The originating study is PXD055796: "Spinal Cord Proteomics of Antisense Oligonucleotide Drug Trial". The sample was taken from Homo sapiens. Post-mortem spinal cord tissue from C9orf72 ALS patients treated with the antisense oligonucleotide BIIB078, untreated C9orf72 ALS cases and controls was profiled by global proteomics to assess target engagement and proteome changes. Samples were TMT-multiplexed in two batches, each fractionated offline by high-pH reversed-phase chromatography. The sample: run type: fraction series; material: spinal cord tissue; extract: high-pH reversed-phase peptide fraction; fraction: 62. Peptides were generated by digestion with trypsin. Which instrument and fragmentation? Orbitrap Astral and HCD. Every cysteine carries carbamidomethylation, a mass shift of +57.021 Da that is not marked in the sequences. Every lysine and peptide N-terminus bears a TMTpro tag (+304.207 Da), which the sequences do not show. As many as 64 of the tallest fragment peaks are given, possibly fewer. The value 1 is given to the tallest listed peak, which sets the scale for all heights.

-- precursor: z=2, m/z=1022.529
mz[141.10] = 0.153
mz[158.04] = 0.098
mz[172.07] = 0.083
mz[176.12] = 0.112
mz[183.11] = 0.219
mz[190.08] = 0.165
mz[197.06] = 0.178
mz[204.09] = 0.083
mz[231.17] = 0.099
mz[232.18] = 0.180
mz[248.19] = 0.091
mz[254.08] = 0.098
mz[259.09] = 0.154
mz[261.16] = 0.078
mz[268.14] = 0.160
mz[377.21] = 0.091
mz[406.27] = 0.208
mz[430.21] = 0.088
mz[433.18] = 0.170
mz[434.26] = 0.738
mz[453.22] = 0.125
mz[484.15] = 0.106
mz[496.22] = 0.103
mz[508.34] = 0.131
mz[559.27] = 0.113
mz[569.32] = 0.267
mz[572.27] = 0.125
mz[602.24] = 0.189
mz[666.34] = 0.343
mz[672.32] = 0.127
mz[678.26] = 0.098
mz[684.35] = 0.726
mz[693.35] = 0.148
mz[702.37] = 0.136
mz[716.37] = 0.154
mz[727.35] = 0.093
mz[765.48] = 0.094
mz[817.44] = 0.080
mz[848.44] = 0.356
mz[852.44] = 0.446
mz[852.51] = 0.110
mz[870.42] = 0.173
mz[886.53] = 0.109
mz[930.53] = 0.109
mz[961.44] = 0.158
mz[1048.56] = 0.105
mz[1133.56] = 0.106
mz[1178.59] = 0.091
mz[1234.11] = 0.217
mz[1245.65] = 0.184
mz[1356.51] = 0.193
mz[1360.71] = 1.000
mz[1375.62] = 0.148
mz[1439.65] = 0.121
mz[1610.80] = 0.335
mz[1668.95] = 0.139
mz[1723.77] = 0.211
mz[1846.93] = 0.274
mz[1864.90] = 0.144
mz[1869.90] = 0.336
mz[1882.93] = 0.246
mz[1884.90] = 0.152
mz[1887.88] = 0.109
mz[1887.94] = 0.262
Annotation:
* 172.07 = int. GGG
* 434.26 = b1+
* 508.34 = y2+
* 569.32 = a2+
* 666.34 = b3-H2O+
* 684.35 = b3+
* 702.37 = y5-NH3+
* 848.44 = y6+
* 852.44 = b5+
* 1178.59 = b9-H2O+
* 1245.65 = y11-H2O+
* 1360.71 = y12+
* 1610.80 = y14+
Hits:
* EYSPAATTAEN(-nh3)GGGK - 35%
Observed mass: 2043.043 Da